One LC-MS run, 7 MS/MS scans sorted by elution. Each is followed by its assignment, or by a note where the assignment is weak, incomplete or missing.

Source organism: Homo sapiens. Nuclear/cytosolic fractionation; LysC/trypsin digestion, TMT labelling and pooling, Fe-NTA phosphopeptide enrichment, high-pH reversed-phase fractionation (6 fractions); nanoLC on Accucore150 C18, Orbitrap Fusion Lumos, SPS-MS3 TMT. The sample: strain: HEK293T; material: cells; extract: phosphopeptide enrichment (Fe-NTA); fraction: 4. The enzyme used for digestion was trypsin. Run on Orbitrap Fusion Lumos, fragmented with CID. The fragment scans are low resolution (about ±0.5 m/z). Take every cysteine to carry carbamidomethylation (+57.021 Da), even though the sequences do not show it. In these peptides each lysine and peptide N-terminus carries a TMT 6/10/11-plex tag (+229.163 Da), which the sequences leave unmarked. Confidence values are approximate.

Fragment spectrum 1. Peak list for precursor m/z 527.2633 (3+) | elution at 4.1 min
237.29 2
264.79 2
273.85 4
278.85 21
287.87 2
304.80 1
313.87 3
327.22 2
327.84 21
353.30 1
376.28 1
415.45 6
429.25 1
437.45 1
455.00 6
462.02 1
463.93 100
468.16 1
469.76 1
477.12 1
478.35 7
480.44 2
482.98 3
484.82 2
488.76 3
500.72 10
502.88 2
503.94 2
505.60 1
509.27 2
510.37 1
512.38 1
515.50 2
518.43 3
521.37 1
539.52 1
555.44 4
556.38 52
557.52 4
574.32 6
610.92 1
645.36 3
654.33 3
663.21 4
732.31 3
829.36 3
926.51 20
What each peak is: 278.85 = b3-H3PO4++, 327.22 = b4-H3PO4++, 327.84 = b3++, 415.45 = y8++, 463.93 = y9++, 556.38 = b3-H3PO4, 557.52 = b3-H3PO4 isotope, 574.32 = y5, 645.36 = y6, 732.31 = y7, 829.36 = y8, 926.51 = y9
Sequence: SRT[Phospho]PPSAPSQSR [fairly confident]; alternatively S[Phospho]RTPPSAPSQSR [doubtful]

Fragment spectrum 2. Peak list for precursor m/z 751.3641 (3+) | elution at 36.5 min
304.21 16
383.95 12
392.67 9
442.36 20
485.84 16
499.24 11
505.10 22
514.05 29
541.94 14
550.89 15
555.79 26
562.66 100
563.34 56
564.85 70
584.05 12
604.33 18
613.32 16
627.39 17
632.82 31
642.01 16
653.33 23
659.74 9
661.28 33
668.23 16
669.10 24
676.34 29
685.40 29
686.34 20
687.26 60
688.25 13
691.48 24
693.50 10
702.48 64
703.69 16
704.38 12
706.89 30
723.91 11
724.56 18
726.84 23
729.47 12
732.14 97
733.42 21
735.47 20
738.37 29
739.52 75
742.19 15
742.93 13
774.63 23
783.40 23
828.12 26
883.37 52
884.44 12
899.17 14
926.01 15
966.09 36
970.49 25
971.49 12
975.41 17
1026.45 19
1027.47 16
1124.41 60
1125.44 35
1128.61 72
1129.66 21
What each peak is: 304.21 = y2, 499.24 = b3, 562.66 = y9++, 564.85 = b10++, 604.33 = b11-H2O++ or y10-H2O++, 613.32 = y10++ or b11++, 642.01 = y11++, 661.28 = y5, 685.40 = y12++, 687.26 = b5, 688.25 = b5 isotope, 783.40 = y14++, 828.12 = y6, 883.37 = b7, 884.44 = b7 isotope, 899.17 = y7, 926.01 = b17-H3PO4++, 966.09 = b17-H2O++, 970.49 = b8, 971.49 = b8 isotope, 1026.45 = y9-H3PO4, 1124.41 = y9, 1125.44 = y9 isotope, 1128.61 = b10, 1129.66 = b10 isotope
Sequence: TPASTPVSGTPQAS[Phospho]PM[Oxidation]IER [confident]

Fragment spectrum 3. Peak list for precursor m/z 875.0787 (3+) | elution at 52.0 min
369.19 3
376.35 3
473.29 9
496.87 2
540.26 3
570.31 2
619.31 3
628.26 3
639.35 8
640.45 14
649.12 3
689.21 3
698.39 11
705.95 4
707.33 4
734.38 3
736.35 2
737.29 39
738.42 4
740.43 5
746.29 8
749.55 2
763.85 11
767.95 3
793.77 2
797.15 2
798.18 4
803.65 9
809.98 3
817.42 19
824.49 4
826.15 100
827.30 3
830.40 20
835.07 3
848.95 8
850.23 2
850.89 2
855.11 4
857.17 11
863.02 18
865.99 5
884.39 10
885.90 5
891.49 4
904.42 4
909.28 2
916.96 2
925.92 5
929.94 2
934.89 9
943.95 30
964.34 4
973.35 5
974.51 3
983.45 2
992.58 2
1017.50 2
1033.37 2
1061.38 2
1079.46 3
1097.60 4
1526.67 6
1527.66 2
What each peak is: 369.19 = y4++, 376.35 = y1, 473.29 = y2, 628.26 = b10++, 639.35 = y4-H3PO4, 640.45 = y3, 698.39 = b12-H2O++, 707.33 = b12++, 737.29 = y4, 738.42 = y4 isotope, 740.43 = y5-H3PO4, 746.29 = b5, 763.85 = b13++, 817.42 = b6, 848.95 = b15-H2O++, 855.11 = y15-H3PO4++, 884.39 = b16-H2O++, 891.49 = y6-H2O, 904.42 = b7, 934.89 = b17-H2O++, 943.95 = b17++ or b18-H3PO4++, 973.35 = b8-H3PO4, 974.51 = b8-H3PO4 isotope, 1079.46 = y8-H2O, 1097.60 = y8, 1526.67 = b13, 1527.66 = b13 isotope
Sequence: TDNSVASS[Phospho]PSSAISTATPS[Phospho]PK [tentative]; alternatively TDNSVASSPS[Phospho]SAISTATPS[Phospho]PK [doubtful]; alternatively TDNSVASSPSS[Phospho]AISTATPS[Phospho]PK [doubtful]

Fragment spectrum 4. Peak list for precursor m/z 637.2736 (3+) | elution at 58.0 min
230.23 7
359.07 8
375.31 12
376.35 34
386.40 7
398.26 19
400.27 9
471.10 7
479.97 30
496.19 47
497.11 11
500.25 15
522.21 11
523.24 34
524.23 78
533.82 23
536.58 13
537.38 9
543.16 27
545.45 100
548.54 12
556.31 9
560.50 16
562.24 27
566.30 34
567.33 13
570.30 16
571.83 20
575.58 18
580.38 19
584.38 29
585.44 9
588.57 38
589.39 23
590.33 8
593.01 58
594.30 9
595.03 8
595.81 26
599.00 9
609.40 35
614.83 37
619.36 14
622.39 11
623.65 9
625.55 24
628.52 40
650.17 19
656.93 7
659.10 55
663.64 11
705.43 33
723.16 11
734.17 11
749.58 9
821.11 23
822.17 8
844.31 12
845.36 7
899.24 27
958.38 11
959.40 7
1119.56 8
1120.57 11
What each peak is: 398.26 = y4-H3PO4, 400.27 = b2, 479.97 = b7++, 496.19 = y4, 497.11 = y4 isotope, 533.82 = y9++, 545.45 = b8++, 566.30 = b4-H2O or y10-H3PO4++, 584.38 = b4, 585.44 = b4 isotope, 588.57 = b9++, 614.83 = y11-H3PO4++ or y10++, 623.65 = b10-H3PO4++, 659.10 = b11-H3PO4++, 663.64 = y11++ or b10-H2O++, 734.17 = y6, 821.11 = y7, 822.17 = y7 isotope, 844.31 = b6, 845.36 = b6 isotope, 958.38 = b7, 959.40 = b7 isotope
Sequence: GLPSPYNMSS[Phospho]APGS[Phospho]R [tentative]; alternatively GLPSPYNMS[Phospho]SAPGS[Phospho]R [tentative]

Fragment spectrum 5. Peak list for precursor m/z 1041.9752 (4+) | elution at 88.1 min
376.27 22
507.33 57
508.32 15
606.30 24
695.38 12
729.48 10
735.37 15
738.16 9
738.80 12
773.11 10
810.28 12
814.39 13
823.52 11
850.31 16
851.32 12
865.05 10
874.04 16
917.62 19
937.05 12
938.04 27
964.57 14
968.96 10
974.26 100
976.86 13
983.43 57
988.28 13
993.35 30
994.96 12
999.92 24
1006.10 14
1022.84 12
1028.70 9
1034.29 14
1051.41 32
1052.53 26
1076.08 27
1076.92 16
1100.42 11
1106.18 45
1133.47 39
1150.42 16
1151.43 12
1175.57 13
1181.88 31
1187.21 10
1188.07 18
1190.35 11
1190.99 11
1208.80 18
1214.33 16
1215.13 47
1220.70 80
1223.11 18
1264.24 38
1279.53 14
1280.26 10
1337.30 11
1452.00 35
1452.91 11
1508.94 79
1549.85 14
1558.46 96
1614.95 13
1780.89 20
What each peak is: 376.27 = y1, 507.33 = y2, 508.32 = y2 isotope, 606.30 = y3, 735.37 = y4, 850.31 = y5 or b6-H2O, 983.43 = b17++, 1051.41 = y7, 1052.53 = y7 isotope, 1076.08 = b19++, 1133.47 = b20++, 1150.42 = y8, 1151.43 = y8 isotope, 1214.33 = b21++, 1452.00 = b25++, 1508.94 = b27-H3PO4++, 1614.95 = b28++
Sequence: TSDPS[Phospho]AAVNHVSSTTSLGENYEDDDLVNSDEVMK [doubtful]; alternatively TS[Phospho]DPSAAVNHVSSTTSLGENYEDDDLVNSDEVMK [doubtful]; alternatively T[Phospho]SDPSAAVNHVSSTTSLGENYEDDDLVNSDEVMK [doubtful]; alternatively TSDPSAAVNHVS[Phospho]STTSLGENYEDDDLVNSDEVMK [doubtful]

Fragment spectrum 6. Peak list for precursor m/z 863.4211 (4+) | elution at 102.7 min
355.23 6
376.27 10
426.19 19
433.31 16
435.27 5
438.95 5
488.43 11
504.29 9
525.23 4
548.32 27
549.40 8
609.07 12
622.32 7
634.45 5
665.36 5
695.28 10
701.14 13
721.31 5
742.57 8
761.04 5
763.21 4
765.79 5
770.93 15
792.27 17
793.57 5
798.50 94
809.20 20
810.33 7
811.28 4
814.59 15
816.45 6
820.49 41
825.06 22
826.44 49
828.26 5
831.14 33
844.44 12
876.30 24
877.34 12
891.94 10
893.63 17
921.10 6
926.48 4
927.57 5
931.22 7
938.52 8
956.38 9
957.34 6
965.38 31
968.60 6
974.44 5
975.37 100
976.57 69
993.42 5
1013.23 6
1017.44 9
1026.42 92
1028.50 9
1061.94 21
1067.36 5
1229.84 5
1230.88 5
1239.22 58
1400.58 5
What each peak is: 376.27 = y1, 433.31 = y2, 548.32 = y3, 549.40 = y3 isotope, 609.07 = b3, 634.45 = y9++, 695.28 = y4, 742.57 = y11++, 763.21 = b5, 792.27 = y5-NH3, 809.20 = y5, 810.33 = y5 isotope, 876.30 = b6, 938.52 = y6, 974.44 = b8-H3PO4, 975.37 = b7, 1017.44 = y17-NH3++ or y17-H2O++, 1026.42 = y17++, 1028.50 = b18++, 1061.94 = y18++, 1067.36 = y7, 1400.58 = b11
Sequence: S[Phospho]PDPGIVPQEAPVGNSLSELSEENFDGK [confident]

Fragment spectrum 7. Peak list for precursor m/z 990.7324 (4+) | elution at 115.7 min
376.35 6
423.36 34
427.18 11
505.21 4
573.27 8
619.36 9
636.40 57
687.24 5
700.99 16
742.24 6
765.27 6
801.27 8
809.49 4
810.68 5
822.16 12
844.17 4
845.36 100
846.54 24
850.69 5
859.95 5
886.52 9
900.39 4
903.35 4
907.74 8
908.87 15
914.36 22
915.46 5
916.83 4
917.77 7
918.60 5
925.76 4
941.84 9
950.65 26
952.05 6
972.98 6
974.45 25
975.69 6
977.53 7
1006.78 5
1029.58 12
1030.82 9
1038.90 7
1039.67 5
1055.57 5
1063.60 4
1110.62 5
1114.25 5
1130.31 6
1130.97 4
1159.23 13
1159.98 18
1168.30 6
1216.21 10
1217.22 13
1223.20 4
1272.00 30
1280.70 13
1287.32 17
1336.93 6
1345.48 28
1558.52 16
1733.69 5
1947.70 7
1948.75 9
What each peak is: 376.35 = y1, 423.36 = y5++, 505.21 = y2, 573.27 = b3, 619.36 = y3, 636.40 = y9++, 687.24 = b4, 700.99 = y10++, 765.27 = y11++, 801.27 = b5, 822.16 = y12++, 845.36 = y5, 846.54 = y5 isotope, 886.52 = y13++ or a6, 914.36 = b6, 915.46 = b6 isotope, 950.65 = y14++, 974.45 = y6, 1029.58 = b7, 1063.60 = y16++, 1110.62 = b18-H3PO4++, 1114.25 = y17++, 1159.98 = b18++, 1216.21 = b19++, 1272.00 = b20-H2O++ or y9, 1280.70 = b20++, 1345.48 = b21++, 1558.52 = b25++ or a12, 1733.69 = b13, 1947.70 = b15, 1948.75 = b15 isotope
Sequence: ETINNLDTSSS[Phospho]DFTILQEIEEPSLEPENEK [doubtful]; alternatively ETINNLDTSS[Phospho]SDFTILQEIEEPSLEPENEK [doubtful]; alternatively ETINNLDTS[Phospho]SSDFTILQEIEEPSLEPENEK [doubtful]